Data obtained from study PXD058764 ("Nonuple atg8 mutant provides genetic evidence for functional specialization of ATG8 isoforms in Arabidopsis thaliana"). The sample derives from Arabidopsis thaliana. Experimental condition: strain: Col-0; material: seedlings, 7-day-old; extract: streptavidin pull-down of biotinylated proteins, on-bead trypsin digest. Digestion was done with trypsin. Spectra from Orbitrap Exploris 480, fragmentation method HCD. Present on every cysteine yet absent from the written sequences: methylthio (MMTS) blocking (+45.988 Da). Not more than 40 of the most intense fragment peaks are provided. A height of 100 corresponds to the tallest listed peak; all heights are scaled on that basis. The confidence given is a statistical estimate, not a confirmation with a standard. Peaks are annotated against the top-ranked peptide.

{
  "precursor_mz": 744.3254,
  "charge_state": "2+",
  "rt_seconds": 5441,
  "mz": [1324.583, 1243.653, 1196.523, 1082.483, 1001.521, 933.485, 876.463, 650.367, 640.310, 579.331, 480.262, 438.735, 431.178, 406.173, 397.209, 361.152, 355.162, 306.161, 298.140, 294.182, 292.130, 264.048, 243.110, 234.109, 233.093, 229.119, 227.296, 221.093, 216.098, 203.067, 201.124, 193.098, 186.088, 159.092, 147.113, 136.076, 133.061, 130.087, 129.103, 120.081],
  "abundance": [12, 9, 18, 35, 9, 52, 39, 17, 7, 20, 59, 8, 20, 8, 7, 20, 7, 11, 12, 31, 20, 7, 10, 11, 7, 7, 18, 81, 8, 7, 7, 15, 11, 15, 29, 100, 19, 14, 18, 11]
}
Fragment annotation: 147.113 (y1 +K) | 294.182 (y2 +F) | 480.262 (y3 +W) | 579.331 (y4 +V) | 650.367 (y5 +A) | 876.463 (y7 +PE) | 438.735 (y7²⁺) | 933.485 (y8 +G) | 1082.483 (y9 +C) | 1196.523 (y10 +N) | 1324.583 (y12 +GA) | 221.093 (b2 +YG) | 292.130 (b3 +A) | 406.173 (b4 +N) | 129.103 (y1-H2O) | 130.087 (y1-NH3) | 193.098 (a2) | 186.088 (internal AN) | 243.110 (internal GAN) | 264.048 (internal NC) | 298.140 (internal PEA) | 355.162 (internal GPEA) | 397.209 (internal PEAV) | 120.081 (imm. F) | 136.076 (imm. Y) | 159.092 (imm. W)
Peptide matches: {"YGANCGPEAVWFK": "99%"}
Mods: only the fixed ones
Precursor error: -0.7 ppm
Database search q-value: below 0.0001
Observed mass: 1486.636 Da
Order taken from the database: P7-E8